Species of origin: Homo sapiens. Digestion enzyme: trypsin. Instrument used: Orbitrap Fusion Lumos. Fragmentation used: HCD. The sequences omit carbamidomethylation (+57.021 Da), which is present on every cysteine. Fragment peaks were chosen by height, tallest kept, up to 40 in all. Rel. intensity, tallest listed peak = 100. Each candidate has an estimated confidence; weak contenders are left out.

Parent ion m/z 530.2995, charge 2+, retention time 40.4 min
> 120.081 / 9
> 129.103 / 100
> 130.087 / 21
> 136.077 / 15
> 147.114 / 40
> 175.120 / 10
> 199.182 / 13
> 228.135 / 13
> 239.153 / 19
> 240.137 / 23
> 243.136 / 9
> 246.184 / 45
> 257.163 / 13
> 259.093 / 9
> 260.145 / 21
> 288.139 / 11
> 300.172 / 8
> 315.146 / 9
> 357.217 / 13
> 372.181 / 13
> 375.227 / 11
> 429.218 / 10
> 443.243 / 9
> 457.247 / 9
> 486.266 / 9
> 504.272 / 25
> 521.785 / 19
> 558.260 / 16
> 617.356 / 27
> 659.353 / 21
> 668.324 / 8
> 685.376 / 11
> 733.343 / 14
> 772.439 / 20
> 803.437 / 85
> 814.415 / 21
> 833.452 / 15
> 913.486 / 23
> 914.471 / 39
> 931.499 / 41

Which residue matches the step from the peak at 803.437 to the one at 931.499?
Taking the difference yields 128.062, in agreement with glutamine (Q), residue mass 128.059.

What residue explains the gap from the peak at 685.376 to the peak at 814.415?
The spacing comes out at 129.039. That corresponds to glutamate (E), residue mass 129.043.

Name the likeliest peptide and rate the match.
1. KQWLQ[Deamidated]EVK: 99%

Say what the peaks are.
{"129.10": "y(1)-H2O+", "130.09": "y(1)-NH3+", "147.11": "y(1)+", "239.15": "b(2)-H2O+", "240.14": "b(2)-NH3+", "243.14": "int LQ[Deamidated]", "246.18": "y(2)+", "257.16": "b(2)+", "259.09": "int Q[Deamidated]E", "300.17": "int WL", "315.15": "int QW", "357.22": "y(3)-H2O+", "372.18": "int LQ[Deamidated]E", "375.23": "y(3)+", "429.22": "int WLQ[Deamidated]", "443.24": "b(3)+", "457.25": "b(7)++", "504.27": "y(4)+", "521.79": "precursor-NH3++", "558.26": "int WLQ[Deamidated]E", "617.36": "y(5)+", "685.38": "b(5)+", "803.44": "y(6)+", "814.42": "b(6)+", "913.49": "b(7)+", "914.47": "y(7)-NH3+", "931.50": "y(7)+"}

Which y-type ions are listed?
y1, y2, y3, y4, y5, y6 and y7.

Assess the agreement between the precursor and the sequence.
The calculated m/z equals 530.2953; accordingly, the error equals +7.9 ppm.

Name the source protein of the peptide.
Aspartate aminotransferase, mitochondrial (GOT2, P00505), residues 338 to 345.

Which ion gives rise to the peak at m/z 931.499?
m/z 931.499: y(7)+, the last 7 residues (QWLQEVK), charge 1+.